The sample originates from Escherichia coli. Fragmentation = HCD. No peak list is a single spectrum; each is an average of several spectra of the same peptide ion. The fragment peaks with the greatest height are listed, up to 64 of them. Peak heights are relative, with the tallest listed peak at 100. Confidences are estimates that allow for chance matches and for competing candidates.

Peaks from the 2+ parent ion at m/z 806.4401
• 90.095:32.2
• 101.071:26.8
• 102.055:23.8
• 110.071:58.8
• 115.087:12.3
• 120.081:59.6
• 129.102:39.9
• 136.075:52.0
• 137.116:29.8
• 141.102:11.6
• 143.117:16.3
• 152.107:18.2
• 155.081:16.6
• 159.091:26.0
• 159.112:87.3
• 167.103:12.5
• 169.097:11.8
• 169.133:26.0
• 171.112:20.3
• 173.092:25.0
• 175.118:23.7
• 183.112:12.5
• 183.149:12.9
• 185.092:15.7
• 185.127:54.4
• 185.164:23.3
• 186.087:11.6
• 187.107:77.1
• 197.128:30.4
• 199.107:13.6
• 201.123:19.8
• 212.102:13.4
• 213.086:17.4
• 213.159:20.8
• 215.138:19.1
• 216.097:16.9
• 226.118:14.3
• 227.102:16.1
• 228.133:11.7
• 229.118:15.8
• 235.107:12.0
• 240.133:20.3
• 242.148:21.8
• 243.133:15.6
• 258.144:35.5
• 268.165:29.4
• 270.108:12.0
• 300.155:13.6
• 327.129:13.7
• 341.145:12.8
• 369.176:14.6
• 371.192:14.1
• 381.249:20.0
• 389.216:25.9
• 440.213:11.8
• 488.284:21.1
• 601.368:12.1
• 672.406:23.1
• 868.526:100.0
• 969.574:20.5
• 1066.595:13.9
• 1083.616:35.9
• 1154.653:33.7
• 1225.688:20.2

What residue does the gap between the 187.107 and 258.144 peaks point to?
The distance between the peaks is 71.037, which fits the residue mass of alanine (A), 71.037.

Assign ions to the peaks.
185.13  y1
242.15  y2
389.22  y3
488.28  y4
601.37  y5
672.41  y6
868.53  y8
969.57  y9
1083.62  y10
1154.65  y11
1225.69  y12
187.11  b2
258.14  b3
1066.60  y10-NH3
169.10  b2-H2O
240.13  b3-H2O
369.18  b4-H2O
440.21  b5-H2O
159.11  a2
143.12  int VA-CO
169.13  int PV-CO
171.11  int VA
185.16  int LV-CO
186.09  int AN
197.13  int PV
199.11  int TP
213.16  int LV
216.10  int NT
268.17  int PVA
300.16  int VAE
371.19  int VAEA
381.25  int PVAL
102.06  immonium E
120.08  immonium F

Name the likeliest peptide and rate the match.
#1 SVAEAANTPVALVFGR(+10.01) (firm, 99%)

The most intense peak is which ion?
The ion observed at m/z 868.526 is y8. It represents the last 8 residues (PVALVFGR), charge 1+.

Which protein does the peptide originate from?
tRNA (cytidine/uridine-2'-O-)-methyltransferase TrmJ (trmJ, P0AE01), residues 100 to 115.

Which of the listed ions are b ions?
b2 and b3.